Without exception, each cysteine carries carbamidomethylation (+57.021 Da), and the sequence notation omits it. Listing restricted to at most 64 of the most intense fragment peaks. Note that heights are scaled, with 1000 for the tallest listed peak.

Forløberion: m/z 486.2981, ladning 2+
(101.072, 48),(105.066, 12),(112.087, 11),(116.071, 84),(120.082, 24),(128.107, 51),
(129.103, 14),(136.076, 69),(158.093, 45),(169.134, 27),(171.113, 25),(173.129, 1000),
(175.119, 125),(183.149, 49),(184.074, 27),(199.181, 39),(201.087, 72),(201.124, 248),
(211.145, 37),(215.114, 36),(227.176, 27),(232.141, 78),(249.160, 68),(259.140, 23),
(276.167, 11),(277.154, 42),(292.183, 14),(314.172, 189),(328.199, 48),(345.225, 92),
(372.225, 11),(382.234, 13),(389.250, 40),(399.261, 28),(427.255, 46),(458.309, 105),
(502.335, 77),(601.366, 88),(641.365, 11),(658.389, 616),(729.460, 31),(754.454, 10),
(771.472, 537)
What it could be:
#1 SIIGE[+14.0157]LLGR (confidence 0.90)
Modified residues: methylation on E5; Molecular formula: C43H78N12O13; Monoisotopic mass: 970.5811 Da; Matched intensity: 81%; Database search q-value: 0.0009; Protein match: Pyruvate dehydrogenase E1 component subunit alpha (ace-2, Q7RYJ2); Protein positions: 157-165; Protein's organism: Neurospora crassa; Order not shown by the fragments: S1-I2
Annotation: 112.087 [immonium R-NH3], 158.093 [y1-NH3], 171.113 [int. IG], 173.129 [a2], 175.119 [y1], 199.181 [int. II-CO], 201.087 [int. GE[+14.0157]], 201.124 [b2], 215.114 [y2-NH3], 227.176 [int. II], 232.141 [y2], 292.183 [y5-H2O++], 314.172 [int. IGE[+14.0157]], 328.199 [y3-NH3], 345.225 [y3], 427.255 [int. IIGE[+14.0157]], 458.309 [y4], 601.366 [y5], 641.365 [y6-NH3], 658.389 [y6], 754.454 [y7-NH3], 771.472 [y7]

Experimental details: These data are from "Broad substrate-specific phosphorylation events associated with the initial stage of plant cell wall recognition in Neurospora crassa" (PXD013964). Taxon: Neurospora crassa. Enzyme: trypsin. Instrument for these spectra: Q Exactive.